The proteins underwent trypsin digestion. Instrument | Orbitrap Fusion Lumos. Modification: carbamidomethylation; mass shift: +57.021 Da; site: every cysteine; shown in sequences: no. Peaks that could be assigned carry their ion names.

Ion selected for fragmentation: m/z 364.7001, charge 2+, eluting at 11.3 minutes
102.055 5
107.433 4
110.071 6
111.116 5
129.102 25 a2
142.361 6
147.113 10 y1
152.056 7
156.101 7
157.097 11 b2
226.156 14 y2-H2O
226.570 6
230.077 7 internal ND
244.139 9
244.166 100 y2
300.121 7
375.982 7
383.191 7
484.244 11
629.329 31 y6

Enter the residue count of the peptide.
Peptide length = 7 residues.

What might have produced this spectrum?
VGVNDPK (prob. 0.98)

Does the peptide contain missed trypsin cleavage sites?
The peptide contains none.

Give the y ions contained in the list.
y1, y2 and y6.

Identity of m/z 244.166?
m/z 244.166 is labelled y2, which refers to the last 2 residues (PK), charge 1+.